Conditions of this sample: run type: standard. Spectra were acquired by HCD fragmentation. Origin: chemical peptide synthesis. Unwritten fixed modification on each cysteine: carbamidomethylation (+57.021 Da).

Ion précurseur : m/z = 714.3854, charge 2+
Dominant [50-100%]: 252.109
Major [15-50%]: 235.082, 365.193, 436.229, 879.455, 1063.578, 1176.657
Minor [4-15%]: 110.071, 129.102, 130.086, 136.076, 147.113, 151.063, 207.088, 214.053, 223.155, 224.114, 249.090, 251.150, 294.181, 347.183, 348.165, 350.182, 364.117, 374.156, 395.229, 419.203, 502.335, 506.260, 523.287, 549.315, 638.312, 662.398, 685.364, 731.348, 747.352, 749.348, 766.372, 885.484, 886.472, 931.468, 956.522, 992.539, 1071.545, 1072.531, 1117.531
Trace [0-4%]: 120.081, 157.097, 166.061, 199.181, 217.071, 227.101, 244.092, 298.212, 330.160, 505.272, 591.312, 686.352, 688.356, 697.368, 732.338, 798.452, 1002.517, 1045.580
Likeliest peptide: NHIAIIQDQTFK
Probability correct: 0.99
PTMs: none; Elemental formula: C64H102N18O19; Theoretical neutral mass: 1426.7569 Da; Mass error: -0.4 ppm; Backbone bonds with an ion: 10 of 11; Precursor neutral mass: 1426.756 Da
Ions assigned: 110.071 imm. H; 120.081 imm. F; 129.102 y(1)-H2O; 130.086 y(1)-NH3; 147.113 y(1); 223.155 int HI-CO; 224.114 a(2); 235.082 b(2)-NH3; 244.092 int QD; 251.150 int HI; 252.109 b(2); 294.181 y(2); 298.212 int IAI; 347.183 b(3)-H2O; 348.165 b(3)-NH3; 365.193 b(3); 395.229 y(3); 419.203 b(4)-NH3; 436.229 b(4); 505.272 y(4)-H2O; 506.260 y(4)-NH3; 523.287 y(4); 549.315 b(5); 638.312 y(5); 662.398 b(6); 749.348 y(6)-NH3; 766.372 y(6); 879.455 y(7); 992.539 y(8); 1063.578 y(9); 1176.657 y(10)